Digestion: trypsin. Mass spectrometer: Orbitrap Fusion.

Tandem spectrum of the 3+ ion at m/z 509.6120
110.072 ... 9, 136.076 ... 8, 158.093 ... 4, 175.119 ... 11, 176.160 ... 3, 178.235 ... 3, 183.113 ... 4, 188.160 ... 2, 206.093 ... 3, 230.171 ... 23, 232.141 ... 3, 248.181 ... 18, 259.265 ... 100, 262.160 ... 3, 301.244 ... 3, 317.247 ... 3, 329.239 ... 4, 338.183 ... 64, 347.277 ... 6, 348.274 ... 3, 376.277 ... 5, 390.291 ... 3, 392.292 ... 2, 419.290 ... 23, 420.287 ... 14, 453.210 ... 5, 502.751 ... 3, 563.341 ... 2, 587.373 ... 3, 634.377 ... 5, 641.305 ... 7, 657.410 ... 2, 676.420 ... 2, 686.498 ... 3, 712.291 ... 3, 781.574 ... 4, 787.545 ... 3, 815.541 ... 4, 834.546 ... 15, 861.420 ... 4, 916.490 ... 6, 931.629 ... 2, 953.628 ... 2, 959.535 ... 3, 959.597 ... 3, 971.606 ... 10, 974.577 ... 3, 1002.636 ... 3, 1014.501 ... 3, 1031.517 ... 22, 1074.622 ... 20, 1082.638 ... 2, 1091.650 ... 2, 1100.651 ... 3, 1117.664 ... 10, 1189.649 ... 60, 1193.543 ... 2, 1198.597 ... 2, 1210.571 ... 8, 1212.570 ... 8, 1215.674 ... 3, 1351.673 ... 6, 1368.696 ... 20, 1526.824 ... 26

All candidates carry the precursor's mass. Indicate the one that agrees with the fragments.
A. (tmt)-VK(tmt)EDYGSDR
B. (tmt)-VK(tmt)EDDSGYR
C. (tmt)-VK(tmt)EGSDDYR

C

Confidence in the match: secure
Ion assignments: 175.119 y(1) +R; 338.183 y(2) +Y; 453.210 y(3) +D; 712.291 y(6) +GSD; 1198.597 y(8) +K(tmt)E; 329.239 b(1) +(tmt)-V; 686.498 b(2) +K(tmt); 815.541 b(3) +E; 959.597 b(5) +GS; 1074.622 b(6) +D; 1189.649 b(7) +D; 158.093 y(1)-NH3; 301.244 a(1); 787.545 a(3); 1526.824 parent; 136.076 Y immonium; 230.171 tag ion